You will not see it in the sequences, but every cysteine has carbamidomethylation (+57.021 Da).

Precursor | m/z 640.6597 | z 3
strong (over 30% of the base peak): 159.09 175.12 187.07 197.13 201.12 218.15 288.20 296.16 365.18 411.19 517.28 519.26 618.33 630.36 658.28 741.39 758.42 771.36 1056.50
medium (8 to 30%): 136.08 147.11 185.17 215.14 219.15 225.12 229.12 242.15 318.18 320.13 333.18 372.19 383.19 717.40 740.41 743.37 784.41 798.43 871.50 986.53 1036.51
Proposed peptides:
  DEQREIIGDFVVWDAK: firm, 99%
Error: +7.7 ppm; Explained intensity: 36%; Bonds covered: 10 of 15; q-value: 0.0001; Protein match: Nitrite oxidoreductase subunit A (narG, Q1PZD8); Precursor neutral mass: 1918.957 Da
Marked peaks: 147.11 (y_1); 218.15 (y_2); 333.18 (y_3); 519.26 (y_4); 618.33 (y_5); 717.40 (y_6); 1036.51 (y_9); 658.28 (b_5); 771.36 (b_6); 1056.50 (b_9); 201.12 (y_2-NH3); 743.37 (a_6); 320.13 (int GDF); 159.09 (immonium W)

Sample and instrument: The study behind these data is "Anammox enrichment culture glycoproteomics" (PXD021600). Species in the dataset: Candidatus Kuenenia stuttgartensis and Candidatus Brocadia sapporoensis. Conditions of this sample: material: enrichment culture biomass. Digestion: trypsin. The spectra come from Q Exactive, and fragmentation was by HCD.